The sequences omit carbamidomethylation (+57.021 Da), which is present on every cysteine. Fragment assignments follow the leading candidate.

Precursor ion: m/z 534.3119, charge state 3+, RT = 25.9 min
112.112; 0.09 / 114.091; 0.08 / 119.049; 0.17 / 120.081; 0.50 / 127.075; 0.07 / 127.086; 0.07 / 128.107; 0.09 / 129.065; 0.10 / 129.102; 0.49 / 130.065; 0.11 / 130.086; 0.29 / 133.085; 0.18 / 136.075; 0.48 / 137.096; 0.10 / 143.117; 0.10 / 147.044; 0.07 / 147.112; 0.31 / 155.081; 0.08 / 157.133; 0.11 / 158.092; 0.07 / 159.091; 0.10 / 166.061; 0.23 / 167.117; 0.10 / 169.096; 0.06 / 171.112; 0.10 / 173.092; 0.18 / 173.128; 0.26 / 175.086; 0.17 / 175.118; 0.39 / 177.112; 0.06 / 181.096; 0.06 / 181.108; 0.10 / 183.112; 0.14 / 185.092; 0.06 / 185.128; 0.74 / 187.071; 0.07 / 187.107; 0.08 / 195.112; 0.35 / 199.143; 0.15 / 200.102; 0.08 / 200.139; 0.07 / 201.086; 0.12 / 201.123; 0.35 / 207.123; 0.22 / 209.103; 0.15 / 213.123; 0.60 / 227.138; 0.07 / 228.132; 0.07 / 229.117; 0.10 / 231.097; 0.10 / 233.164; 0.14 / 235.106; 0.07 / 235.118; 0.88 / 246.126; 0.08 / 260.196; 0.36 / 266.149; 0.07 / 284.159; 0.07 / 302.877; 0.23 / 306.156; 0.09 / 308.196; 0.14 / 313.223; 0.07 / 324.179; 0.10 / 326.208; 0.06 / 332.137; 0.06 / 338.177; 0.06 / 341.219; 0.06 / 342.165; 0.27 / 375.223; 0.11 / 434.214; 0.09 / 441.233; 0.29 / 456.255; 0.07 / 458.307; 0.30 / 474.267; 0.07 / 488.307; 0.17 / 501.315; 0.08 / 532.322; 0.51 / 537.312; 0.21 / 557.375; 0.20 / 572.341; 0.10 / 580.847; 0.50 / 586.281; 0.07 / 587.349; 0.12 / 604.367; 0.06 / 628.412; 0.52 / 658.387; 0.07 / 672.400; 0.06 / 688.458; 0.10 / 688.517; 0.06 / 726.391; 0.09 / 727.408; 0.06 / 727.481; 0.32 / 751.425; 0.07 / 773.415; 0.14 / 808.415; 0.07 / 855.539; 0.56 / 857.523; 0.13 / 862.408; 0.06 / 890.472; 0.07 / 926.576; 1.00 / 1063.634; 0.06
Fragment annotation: 175.118 y1 +R | 458.307 y4 +GIL | 557.375 y5 +V | 628.412 y6 +A | 727.481 y7 +V | 855.539 y8 +Q | 926.576 y9 +A | 1063.634 y10 +H | 532.322 y10++ | 580.847 y11++ +P | 213.123 b2 +(+26.02)-VS | 326.208 b3 +L | 441.233 b4 +D | 338.177 b6++ +PH | 158.092 y1-NH3 | 195.112 b2-H2O | 308.196 b3-H2O | 185.128 a2 | 228.132 internal-AVG | 306.156 internal-PHA | 341.219 internal-AVGI | 434.214 internal-PHAQ
Peptide: (+26.02)-VSLDPHAQVAVGILR
Match probability: 0.75
Not ruled out: none close
Neutral mass: 1599.914 Da

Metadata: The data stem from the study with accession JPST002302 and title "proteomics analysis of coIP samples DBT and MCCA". The biological source of the sample is Mus musculus. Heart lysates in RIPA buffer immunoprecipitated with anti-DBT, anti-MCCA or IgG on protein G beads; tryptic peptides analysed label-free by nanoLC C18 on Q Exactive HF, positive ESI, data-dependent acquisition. The sample: treatment: anti-MCCA antibody pull-down. Digestion was done with trypsin. Precursor fragmentation: HCD.